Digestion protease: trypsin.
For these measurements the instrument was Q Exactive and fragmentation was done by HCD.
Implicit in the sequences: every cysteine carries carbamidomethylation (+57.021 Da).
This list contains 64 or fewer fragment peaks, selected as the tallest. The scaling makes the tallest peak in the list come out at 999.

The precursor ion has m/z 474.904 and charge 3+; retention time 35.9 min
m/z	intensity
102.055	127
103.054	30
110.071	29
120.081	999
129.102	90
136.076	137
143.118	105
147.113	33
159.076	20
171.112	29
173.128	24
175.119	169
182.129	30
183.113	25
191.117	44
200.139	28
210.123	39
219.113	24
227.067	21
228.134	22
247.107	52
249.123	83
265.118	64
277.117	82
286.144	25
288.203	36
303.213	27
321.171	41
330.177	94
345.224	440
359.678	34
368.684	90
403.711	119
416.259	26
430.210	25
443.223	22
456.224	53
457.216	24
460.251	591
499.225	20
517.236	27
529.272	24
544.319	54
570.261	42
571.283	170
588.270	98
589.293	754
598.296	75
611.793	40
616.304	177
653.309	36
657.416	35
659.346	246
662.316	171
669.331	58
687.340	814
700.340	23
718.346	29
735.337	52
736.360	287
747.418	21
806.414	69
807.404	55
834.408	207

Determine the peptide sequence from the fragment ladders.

For precursor m/z 474.904 and charge 3+: neutral mass 1421.690 Da.

The y ladder begins at 19.018 (water plus a proton) and is read from the C-terminus:
y1 175.119: +156.101 = R
y2 288.203: +113.084 = L/I
y3 345.224: +57.021 = G
y4 460.251: +115.027 = D
y5 589.293: +129.042 = E
y6 736.360: +147.067 = F
y7 807.404: +71.044 = A
Difference between MH+ and the last y ion: 615.29 = an unread stretch

Start at 1.007 (a proton) and follow the b series from the N-terminus:
b? 529.272: +528.265 = an unread stretch
b? 616.304: +87.032 = S
b? 687.340: +71.036 = A
b? 834.408: +147.068 = F

Sequence with mass gaps: (528.265 Da)SAFEDGLR. Leu and Ile weigh the same, so both are written L.

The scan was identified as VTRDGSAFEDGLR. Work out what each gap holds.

528.265 Da is VTRDG, whose residues add up to 528.266.
The whole peptide comes to 1421.690 Da, against 1421.690 measured.

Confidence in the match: 0.99
Marked peaks:
mz,ion
102.055,imm(E)
120.081,imm(F)
143.118,internal-GL-CO
159.076,internal-SA
171.112,internal-GL
173.128,a2
175.119,y1
183.113,b2-H2O
191.117,internal-AF-CO
219.113,internal-AF
249.123,internal-FE-CO
277.117,internal-FE
286.144,y5-H2O(2+)
288.203,y2
345.224,y3
359.678,y6-H2O(2+)
368.684,y6(2+)
443.223,y4-NH3
460.251,y4
529.272,b5
571.283,y5-H2O
589.293,y5
598.296,b6-H2O
611.793,y11(2+)
616.304,b6
653.309,y12-H2O(2+)
659.346,a7
662.316,y12(2+)
669.331,b7-H2O
687.340,b7
718.346,y6-H2O
736.360,y6
806.414,a8
807.404,y7
834.408,b8